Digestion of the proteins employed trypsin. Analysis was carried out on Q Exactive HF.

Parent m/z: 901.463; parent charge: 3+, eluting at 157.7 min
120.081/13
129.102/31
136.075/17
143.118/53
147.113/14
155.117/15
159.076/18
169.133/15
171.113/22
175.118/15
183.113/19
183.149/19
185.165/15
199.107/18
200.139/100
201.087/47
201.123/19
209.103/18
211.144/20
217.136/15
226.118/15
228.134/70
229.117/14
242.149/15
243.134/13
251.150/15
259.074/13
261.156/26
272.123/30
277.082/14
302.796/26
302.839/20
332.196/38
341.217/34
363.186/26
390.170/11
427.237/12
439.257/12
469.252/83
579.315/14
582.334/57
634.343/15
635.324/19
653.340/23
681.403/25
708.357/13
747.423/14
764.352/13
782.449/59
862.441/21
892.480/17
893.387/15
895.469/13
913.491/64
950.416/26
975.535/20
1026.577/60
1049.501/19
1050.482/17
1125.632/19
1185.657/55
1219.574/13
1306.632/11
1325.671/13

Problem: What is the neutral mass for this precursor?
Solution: 2701.367 Da, where the mass equals 3 times (m/z − 1.00728).

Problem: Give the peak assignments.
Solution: 147.113 -> y1, 261.156 -> y3, 332.196 -> y4, 469.252 -> y5, 582.334 -> y6, 681.403 -> y7, 782.449 -> y8, 913.491 -> y9, 1026.577 -> y10, 1125.632 -> y11, 171.113 -> b2, 1306.632 -> b13, 129.102 -> y1-H2O, 143.118 -> a2, 272.123 -> AAE internal

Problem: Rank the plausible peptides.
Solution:
1. GIPTGIHEEEGVSAAEVIMTVLHAGGK [99%]

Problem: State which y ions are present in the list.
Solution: y1, y3, y4, y5, y6, y7, y8, y9, y10 and y11.

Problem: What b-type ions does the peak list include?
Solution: b2 and b13.